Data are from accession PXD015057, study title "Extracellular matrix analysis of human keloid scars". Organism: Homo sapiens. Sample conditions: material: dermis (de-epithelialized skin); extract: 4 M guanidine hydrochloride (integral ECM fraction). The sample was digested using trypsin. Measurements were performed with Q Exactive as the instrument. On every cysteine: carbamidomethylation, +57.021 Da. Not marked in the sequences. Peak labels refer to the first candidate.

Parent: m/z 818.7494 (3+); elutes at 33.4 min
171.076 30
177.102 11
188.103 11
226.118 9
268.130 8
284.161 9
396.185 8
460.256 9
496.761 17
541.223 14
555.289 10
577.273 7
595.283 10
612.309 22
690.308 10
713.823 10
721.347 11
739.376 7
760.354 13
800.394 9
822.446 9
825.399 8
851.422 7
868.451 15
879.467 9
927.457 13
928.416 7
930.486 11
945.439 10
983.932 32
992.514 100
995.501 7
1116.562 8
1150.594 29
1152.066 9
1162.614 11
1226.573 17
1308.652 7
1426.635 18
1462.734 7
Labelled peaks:
y5: 555.289
y6 +G: 612.309
y8 +PI: 822.446
y9 +G: 879.467
y10 +P[Oxidation]: 992.514
y10²⁺: 496.761
y12 +GL: 1162.614
y19²⁺: 930.486
y25²⁺: 1150.594
b5: 396.185
b8 +AGA: 595.283
b17: 1462.734
b8-H2O: 577.273
P[Oxidation]G internal: 171.076
P[Oxidation]GP internal: 268.130
GLP[Oxidation] internal: 284.161
First choice: GPPGSAGAP[Oxidation]GKDGLNGLP[Oxidation]GPIGP[Oxidation]P[Oxidation]GPR
Chance of being right: 20%
Close rivals: GPPGSAGAP[Oxidation]GKDGLNGLP[Oxidation]GPIGPP[Oxidation]GP[Oxidation]R (confidence 20%)
Localization is not certain.